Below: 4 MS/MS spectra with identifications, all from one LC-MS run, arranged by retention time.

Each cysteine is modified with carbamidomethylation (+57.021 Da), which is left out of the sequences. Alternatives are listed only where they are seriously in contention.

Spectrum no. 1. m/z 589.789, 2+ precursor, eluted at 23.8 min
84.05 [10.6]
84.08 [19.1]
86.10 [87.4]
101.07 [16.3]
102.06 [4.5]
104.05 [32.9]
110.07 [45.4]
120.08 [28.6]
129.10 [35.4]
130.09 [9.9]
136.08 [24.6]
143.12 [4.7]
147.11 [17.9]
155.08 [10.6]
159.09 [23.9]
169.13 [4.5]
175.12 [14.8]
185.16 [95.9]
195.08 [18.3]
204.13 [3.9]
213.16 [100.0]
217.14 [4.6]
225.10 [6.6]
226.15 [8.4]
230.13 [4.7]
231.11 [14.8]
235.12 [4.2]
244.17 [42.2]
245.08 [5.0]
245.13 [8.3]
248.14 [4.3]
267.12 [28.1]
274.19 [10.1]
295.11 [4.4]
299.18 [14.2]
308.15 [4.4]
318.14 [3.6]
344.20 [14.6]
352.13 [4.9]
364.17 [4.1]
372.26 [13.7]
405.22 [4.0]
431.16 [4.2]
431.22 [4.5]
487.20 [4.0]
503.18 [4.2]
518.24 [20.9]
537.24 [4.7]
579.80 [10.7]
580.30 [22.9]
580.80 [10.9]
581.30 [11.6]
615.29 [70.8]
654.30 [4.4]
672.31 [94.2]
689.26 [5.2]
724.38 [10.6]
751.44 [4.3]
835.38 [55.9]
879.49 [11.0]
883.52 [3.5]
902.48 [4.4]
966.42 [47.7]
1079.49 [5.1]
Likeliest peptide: VLMYGPPGCGK (firm, 99%)
PTMs: only the fixed ones; Monoisotopic mass: 1177.5624 Da; Bonds covered: 9 of 10
What each peak is: {"Imm-K-NH3": 84.08, "Imm-L/I": 86.10, "Imm-M": 104.05, "y1-H2O": 129.10, "y1-NH3": 130.09, "Imm-Y": 136.08, "y1": 147.11, "int. GP": 155.08, "a2": 185.16, "y2": 204.13, "b2": 213.16, "int. LM-CO": 217.14, "int. LM": 245.13, "int. MY-CO": 267.12, "int. MY": 295.11, "y6++": 308.15, "int. YGP": 318.14, "b3": 344.20, "int. MYG": 352.13, "y3": 364.17, "y5": 518.24, "y6": 615.29, "y7": 672.31, "y8": 835.38, "y9": 966.42, "y10": 1079.49}

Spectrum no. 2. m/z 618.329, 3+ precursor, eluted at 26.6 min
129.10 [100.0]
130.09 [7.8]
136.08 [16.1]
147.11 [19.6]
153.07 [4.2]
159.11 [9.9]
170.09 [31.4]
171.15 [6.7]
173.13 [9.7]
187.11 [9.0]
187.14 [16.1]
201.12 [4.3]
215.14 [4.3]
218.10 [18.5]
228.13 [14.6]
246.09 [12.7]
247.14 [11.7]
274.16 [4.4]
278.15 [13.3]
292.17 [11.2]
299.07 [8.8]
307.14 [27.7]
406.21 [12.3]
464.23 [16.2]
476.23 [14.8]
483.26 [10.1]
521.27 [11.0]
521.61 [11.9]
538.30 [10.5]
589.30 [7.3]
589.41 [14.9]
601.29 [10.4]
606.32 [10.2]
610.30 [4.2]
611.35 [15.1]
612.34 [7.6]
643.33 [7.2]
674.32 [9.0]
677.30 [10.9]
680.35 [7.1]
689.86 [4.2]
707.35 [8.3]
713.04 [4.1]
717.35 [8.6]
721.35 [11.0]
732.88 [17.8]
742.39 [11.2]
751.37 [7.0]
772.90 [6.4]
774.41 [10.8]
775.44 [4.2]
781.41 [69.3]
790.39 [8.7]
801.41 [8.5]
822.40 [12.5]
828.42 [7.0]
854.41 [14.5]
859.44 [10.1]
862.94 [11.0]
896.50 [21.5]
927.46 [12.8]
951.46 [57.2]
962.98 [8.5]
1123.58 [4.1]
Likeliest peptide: KYPSLGQKPGGSDFLMK (good, 90%)
PTMs: none; Monoisotopic mass: 1851.9553 Da; Bonds covered: 9 of 16
What each peak is: {"y1-H2O": 129.10, "y1-NH3": 130.09, "Imm-Y": 136.08, "y1": 147.11, "b2-H2O": 274.16, "y2": 278.15, "b2": 292.17, "y9++": 476.23, "int. PSLGQ": 483.26, "y4-NH3": 521.27, "y4": 538.30, "int. PSLGQK": 611.35, "y13-H2O++": 680.35, "y14++": 732.88, "b7": 774.41, "y15++": 781.41, "y8": 854.41, "y16++": 862.94, "y9": 951.46}

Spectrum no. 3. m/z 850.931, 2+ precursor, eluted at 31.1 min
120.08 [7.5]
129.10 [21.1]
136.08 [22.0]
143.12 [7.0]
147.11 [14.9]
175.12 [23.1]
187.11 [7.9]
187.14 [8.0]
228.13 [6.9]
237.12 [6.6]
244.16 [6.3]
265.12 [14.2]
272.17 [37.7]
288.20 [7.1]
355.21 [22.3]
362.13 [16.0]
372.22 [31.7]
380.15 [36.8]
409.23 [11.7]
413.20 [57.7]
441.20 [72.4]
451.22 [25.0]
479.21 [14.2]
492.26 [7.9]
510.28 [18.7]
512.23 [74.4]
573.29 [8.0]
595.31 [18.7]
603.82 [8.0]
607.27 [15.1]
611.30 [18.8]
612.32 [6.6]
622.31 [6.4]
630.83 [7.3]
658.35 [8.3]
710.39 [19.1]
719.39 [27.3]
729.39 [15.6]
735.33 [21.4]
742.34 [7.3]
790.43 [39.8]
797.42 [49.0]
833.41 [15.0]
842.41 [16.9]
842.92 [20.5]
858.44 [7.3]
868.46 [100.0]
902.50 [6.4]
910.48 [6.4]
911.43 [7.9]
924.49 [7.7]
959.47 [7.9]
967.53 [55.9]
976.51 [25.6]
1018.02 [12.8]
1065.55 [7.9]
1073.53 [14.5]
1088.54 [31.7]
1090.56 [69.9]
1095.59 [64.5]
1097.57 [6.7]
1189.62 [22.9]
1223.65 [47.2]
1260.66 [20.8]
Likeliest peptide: [-17.0265]-QTDIAVNWAGGLHHAK (firm, 99%)
PTMs: cyclisation to pyroglutamate on the N-terminus; Monoisotopic mass: 1699.8431 Da; Bonds covered: 9 of 15
What each peak is: {"y1-H2O": 129.10, "y1": 147.11, "int. GGL": 228.13, "y3": 355.21, "a4": 413.20, "b4": 441.20, "y4": 492.26, "b5": 512.23, "y11++": 595.31, "b6": 611.30, "y12-NH3++": 622.31, "y12++": 630.83, "y7": 719.39, "y8": 790.43, "parent-NH3++": 842.41, "parent-NH3++ M+1": 842.92, "b8": 911.43, "y9": 976.51, "y10-NH3": 1073.53, "y10": 1090.56, "y11": 1189.62, "y12": 1260.66}

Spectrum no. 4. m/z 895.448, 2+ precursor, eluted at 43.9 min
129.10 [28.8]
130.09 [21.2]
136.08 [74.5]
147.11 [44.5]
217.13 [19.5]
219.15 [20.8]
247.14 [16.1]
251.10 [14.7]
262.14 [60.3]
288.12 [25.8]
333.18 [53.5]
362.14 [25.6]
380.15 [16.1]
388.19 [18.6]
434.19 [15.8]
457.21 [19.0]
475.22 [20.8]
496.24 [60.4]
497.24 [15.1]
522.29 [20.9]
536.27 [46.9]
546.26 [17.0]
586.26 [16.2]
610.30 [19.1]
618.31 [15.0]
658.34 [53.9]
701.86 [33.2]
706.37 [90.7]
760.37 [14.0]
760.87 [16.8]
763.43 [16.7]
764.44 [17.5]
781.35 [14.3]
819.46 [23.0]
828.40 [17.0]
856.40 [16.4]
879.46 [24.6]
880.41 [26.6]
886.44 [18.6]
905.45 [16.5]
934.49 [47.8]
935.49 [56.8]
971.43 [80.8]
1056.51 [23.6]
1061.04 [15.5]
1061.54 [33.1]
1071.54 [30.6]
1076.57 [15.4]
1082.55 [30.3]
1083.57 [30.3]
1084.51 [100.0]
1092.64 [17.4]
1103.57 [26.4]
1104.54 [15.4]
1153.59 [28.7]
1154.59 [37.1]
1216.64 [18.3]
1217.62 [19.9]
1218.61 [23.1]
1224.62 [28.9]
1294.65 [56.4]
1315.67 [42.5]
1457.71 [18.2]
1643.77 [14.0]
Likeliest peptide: [-17.0265]-QYISPFHDIPIYADK (firm, 99%)
PTMs: cyclisation to pyroglutamate on the N-terminus; Monoisotopic mass: 1788.8723 Da; Bonds covered: 11 of 14
What each peak is: {"y1-H2O": 129.10, "y1-NH3": 130.09, "Imm-Y": 136.08, "y1": 147.11, "y2": 262.14, "y3": 333.18, "b3": 388.19, "b4-H2O": 457.21, "b4": 475.22, "y4": 496.24, "y9++": 536.27, "int. PFHDI": 610.30, "y11++": 658.34, "y12++": 701.86, "y6": 706.37, "y7": 819.46, "a7": 828.40, "b7": 856.40, "parent-H2O++": 886.44, "y8": 934.49, "y8 M+1": 935.49, "b8": 971.43, "a9": 1056.51, "y9": 1071.54, "b9": 1084.51, "y10": 1218.61, "b11": 1294.65, "y11": 1315.67, "b12": 1457.71, "b14": 1643.77}

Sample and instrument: The sample analysed here came from Homo sapiens. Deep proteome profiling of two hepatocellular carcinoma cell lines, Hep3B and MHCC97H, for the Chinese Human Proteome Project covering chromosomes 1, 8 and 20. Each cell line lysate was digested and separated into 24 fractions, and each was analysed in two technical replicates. Cells lysed in 8 M urea, 50 mM NH4HCO3 and 5 mM IAA; sequential Lys-C/trypsin in-solution digestion; C18 Sep-Pak cleanup; 24 fractions; LC-MS/MS on Q Exactive; Mascot search against Swiss-Prot. Experimental condition: run type: fraction series; strain: Hep3B; material: cells; health: hepatocellular carcinoma; method: Q Exactive, data-dependent LC-MS/MS; fraction: fraction 10. Fragmentation: HCD.